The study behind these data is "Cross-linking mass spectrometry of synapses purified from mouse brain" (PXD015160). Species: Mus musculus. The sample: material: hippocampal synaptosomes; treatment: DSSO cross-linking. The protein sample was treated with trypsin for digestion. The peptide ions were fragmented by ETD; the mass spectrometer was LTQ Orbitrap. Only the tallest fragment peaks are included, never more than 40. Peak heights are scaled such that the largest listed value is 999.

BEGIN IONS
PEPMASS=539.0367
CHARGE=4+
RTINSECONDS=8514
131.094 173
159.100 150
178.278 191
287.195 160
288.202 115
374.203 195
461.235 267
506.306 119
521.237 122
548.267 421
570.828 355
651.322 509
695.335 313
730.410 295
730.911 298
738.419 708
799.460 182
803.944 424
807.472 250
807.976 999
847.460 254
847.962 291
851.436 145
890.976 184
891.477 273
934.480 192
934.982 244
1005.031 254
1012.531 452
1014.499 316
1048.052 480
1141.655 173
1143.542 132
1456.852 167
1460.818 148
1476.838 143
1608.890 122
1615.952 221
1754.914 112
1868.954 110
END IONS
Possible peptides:
#1 QDISSFRYEVLDLLGNRK 99%
PTMs: none | Molecular formula: C95H153N27O30 | Calculated mass: 2152.1277 Da | Precursor error: -4.6 ppm | Cleavages seen: 11 of 17 | Protein's organism: Mus musculus
Matched peaks: 131.09 z1; 287.20 z2; 288.20 z2+H; 374.20 c3; 461.24 c4; 506.31 z9++; 548.27 c5; 570.83 z10++; 695.34 c6; 730.41 z12++; 730.91 z12++ iso1; 799.46 z7; 803.94 z13++; 847.46 z14++; 847.96 z14++ iso1; 851.44 c7; 890.98 z15++; 891.48 z15++ iso1; 934.48 c16++; 934.98 c16++ iso1; 1005.03 z17++; 1012.53 c17++; 1014.50 c8; 1141.66 z10+H; 1143.54 c9; 1460.82 z12+H